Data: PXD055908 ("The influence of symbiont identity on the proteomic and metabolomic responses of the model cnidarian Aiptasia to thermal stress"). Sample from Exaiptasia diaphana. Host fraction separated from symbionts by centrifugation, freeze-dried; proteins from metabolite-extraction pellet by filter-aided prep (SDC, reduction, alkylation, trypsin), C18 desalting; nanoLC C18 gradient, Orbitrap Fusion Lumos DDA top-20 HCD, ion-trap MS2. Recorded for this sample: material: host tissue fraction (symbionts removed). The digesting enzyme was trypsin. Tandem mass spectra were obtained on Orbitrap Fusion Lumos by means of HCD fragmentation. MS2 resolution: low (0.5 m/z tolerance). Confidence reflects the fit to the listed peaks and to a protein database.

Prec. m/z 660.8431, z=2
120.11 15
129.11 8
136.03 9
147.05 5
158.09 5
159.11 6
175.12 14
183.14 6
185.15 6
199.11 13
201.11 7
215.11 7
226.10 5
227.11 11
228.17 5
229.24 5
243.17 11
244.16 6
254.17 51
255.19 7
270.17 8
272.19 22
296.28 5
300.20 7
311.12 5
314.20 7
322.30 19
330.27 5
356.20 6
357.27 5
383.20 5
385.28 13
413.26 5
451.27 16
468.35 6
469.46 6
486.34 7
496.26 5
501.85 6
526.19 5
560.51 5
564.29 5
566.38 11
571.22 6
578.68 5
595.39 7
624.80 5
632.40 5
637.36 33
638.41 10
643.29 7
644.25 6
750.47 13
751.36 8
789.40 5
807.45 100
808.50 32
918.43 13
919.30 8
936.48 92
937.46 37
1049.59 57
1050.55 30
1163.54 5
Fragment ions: 175.12 y1 | 322.30 y2 | 451.27 y3 | 566.38 y4 | 637.36 y5 | 750.47 y6 | 807.45 y7 | 936.48 y8 | 1049.59 y9 | 159.11 b2 | 272.19 b3 | 385.28 b4 | 571.22 b6 | 158.09 y1-NH3 | 789.40 y7-H2O | 918.43 y8-H2O | 254.17 b3-H2O | 496.26 b5-H2O | 486.34 a5 | 120.11 immonium F | 638.41 y5 M+1 | 751.36 y6 M+1 | 808.50 y7 M+1 | 919.30 y8-H2O M+1 | 937.46 y8 M+1 | 1050.55 y9 M+1
What it could be: {"ASILEGLADEFR": "secure, 99%"}
Calculated mass: 1319.6721 Da | Matched intensity: 72% | Cleavages seen: 10 of 11 | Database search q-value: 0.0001